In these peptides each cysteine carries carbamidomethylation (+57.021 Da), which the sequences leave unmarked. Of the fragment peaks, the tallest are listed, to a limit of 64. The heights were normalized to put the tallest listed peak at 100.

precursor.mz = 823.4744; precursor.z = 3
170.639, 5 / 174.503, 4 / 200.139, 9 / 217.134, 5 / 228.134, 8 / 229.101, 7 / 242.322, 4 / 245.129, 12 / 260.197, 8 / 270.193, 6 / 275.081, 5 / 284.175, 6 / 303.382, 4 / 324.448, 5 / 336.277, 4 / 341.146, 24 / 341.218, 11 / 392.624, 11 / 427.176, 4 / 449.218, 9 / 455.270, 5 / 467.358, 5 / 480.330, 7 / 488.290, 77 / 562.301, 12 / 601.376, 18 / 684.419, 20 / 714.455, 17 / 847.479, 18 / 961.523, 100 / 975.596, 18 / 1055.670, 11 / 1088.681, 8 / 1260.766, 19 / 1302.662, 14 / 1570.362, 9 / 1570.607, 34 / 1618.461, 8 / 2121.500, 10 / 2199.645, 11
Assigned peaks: 260.197 (y(2)); 488.290 (y(4)); 601.376 (y(5)); 714.455 (y(6)); 270.193 (b(2)); 480.330 (b(4)); 684.419 (b(6)); 847.479 (b(7)); 961.523 (b(8)); 200.139 (int(NI-CO)); 228.134 (int(NI)); 229.101 (int(PM)); 245.129 (int(ML)); 341.146 (int(NPE)); 341.218 (int(INL)); 455.270 (int(ILPM))
Plausible peptides:
  RLPLFGYNPENINLLILPMLK	0.90
PTMs: none | Formula: C117H190N28O28S | Monoisotopic mass: 2467.4025 Da | Intensity explained: 61% | Bonds covered: 9 of 20 | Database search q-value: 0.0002 | Neutral mass: 2467.401 Da | Stretches of unproven order: R1-L2, P3-L4, F5-G6, P9-L15, P18-M19, L20-K21

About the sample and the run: Source species: Schistosoma mansoni. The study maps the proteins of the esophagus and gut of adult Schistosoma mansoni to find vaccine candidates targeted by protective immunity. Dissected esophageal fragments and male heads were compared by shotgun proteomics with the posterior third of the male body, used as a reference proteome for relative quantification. Experimental condition: material: esophageal fragment; time: adult, 45 days after mouse infection. The digestion used trypsin.